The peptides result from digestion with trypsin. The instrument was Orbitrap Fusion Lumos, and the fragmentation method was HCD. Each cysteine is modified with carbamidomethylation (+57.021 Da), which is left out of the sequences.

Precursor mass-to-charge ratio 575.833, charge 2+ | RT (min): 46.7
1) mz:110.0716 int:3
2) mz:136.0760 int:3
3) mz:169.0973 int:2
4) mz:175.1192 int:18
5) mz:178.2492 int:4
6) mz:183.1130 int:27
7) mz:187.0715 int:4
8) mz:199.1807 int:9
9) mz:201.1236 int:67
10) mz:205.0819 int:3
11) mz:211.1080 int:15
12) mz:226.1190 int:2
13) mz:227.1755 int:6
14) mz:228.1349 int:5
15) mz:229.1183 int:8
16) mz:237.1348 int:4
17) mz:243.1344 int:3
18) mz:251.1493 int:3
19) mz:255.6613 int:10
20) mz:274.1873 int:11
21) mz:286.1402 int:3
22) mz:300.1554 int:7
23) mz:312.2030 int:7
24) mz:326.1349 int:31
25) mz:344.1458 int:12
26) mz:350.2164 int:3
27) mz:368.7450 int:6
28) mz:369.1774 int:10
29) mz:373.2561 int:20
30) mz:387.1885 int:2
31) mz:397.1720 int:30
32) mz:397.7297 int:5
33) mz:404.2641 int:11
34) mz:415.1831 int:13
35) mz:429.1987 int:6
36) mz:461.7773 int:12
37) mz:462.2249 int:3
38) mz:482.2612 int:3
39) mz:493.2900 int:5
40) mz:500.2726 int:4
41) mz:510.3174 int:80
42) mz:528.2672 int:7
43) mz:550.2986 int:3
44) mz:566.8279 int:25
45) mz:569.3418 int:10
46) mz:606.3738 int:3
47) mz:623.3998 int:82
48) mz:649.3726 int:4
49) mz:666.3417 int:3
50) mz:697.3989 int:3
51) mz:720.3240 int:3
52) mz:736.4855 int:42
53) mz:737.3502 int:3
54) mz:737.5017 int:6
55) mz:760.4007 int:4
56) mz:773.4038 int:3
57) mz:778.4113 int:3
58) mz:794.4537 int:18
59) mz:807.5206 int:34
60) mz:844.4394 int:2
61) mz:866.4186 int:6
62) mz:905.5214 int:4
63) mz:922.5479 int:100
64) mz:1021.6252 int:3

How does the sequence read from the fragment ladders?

At charge 2+, a precursor m/z of 575.833 gives a neutral mass of 1149.651 Da.

y ions: C-terminus first, starting mass water plus a proton (19.018):
y1 175.1192: +156.1014 = R
y2 274.1873: +99.0681 = V
y3 373.2561: +99.0688 = V
y4 510.3174: +137.0613 = H
y5 623.3998: +113.0824 = L/I
y6 736.4855: +113.0857 = L/I
y7 807.5206: +71.0351 = A
y8 922.5479: +115.0273 = D
y9 1021.6252: +99.0773 = V
Mass difference, last y ion to MH+: 129.03 = E

b series read N-terminus first; origin at a proton (1.007):
b2 229.1183: +228.1110 = a gap consistent with D + L/I, or E + V, or M + P
b3 344.1458: +115.0275 = D
b4 415.1831: +71.0373 = A
b5 528.2672: +113.0841 = L/I
b7 778.4113: +250.1441 = a gap consistent with H + L/I
Going from the last b ion to the whole peptide (MH+ minus water): 354.24 = unidentified residues

The matched peptide is EVDALIHVVR, calculated mass 1149.651 Da. The steps do not tell L from I, so the letters chosen there are not shown by the ladders.

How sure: 0.99
Fragment assignments:
- 110.0716: imm(H)
- 175.1192: y1
- 187.0715: internal-DA
- 199.1807: internal-LI-CO
- 201.1236: a2
- 211.1080: b2-H2O
- 227.1755: internal-LI
- 229.1183: b2
- 237.1348: internal-HV
- 251.1493: internal-IH
- 274.1873: y2
- 286.1402: internal-VDA
- 300.1554: internal-DAL
- 312.2030: y5²⁺
- 326.1349: b3-H2O
- 344.1458: b3
- 350.2164: internal-IHV
- 368.7450: y6²⁺
- 373.2561: y3
- 387.1885: a4
- 397.1720: b4-H2O
- 404.2641: y7²⁺
- 415.1831: b4
- 461.7773: y8²⁺
- 493.2900: y4-NH3
- 500.2726: a5
- 510.3174: y4
- 528.2672: b5
- 566.8279: prec-H2O²⁺
- 606.3738: y5-NH3
- 623.3998: y5
- 736.4855: y6
- 760.4007: b7-H2O
- 778.4113: b7
- 807.5206: y7
- 905.5214: y8-NH3
- 922.5479: y8
- 1021.6252: y9